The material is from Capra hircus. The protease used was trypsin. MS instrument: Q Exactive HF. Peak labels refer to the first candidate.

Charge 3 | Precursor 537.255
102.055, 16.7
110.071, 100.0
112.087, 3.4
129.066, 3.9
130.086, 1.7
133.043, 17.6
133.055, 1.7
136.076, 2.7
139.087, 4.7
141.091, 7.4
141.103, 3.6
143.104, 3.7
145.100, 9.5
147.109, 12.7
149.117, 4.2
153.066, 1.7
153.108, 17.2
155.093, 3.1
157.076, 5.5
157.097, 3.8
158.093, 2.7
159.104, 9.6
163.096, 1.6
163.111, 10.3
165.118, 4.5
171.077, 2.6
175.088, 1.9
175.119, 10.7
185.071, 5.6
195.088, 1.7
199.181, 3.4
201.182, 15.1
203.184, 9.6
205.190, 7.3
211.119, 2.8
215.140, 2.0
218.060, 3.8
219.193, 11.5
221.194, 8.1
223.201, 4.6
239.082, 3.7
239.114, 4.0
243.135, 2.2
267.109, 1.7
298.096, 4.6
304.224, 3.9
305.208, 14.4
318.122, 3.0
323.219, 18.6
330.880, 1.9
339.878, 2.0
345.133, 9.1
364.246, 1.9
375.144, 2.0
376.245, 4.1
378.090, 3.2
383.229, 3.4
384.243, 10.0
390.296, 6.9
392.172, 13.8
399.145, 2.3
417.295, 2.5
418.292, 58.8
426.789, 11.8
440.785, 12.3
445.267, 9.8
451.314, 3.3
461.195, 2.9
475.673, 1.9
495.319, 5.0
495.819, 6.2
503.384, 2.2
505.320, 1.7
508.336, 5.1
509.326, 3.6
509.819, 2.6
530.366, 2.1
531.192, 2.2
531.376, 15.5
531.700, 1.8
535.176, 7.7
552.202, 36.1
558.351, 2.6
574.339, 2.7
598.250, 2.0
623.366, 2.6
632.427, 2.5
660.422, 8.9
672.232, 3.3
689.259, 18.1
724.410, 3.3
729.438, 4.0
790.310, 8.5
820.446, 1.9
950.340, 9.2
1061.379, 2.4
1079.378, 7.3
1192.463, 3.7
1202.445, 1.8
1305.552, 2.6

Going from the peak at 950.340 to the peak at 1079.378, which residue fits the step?
The gap equals 129.038 and corresponds to glutamate (E), which has a residue mass of 129.043.

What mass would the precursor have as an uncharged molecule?
Result 1608.743 Da; calc: (m/z − 1.00728) × 3.

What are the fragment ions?
175.119 y1+ +R, 392.172 y3+ +GC[+57.0215], 552.202 y4+ +C[+57.0215], 689.259 y5+ +H, 345.133 y5++, 790.310 y6+ +T, 950.340 y7+ +C[+57.0215], 475.673 y7++, 1079.378 y8+ +E, 1192.463 y9+ +I, 418.292 b1+ +[+304.2054]-I, 531.376 b2+ +I, 660.422 b3+ +E, 820.446 b4+ +C[+57.0215], 158.093 y1-NH3+, 318.122 y2-NH3+, 375.144 y3-NH3+, 535.176 y4-NH3+, 672.232 y5-NH3+, 1061.379 y8-H2O+, 531.192 y8-H2O++, 390.296 a1+, 503.384 a2+, 632.427 a3+, 211.119 int. TH-CO, 215.140 int. IE-CO, 218.060 int. C[+57.0215]G, 239.114 int. TH, 243.135 int. IE, 298.096 int. HC[+57.0215], 378.090 int. C[+57.0215]GC[+57.0215], 399.145 int. C[+57.0215]TH, 102.055 E immonium, 110.071 H immonium, 112.087 R-NH3 immonium, 133.043 C(cam) immonium

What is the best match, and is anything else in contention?
- [+304.2054]-IIEC[+57.0215]THC[+57.0215]GC[+57.0215]R, 99%

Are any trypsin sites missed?
Missed cleavages: none.

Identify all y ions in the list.
y1, y3, y4, y5, y6, y7, y8 and y9.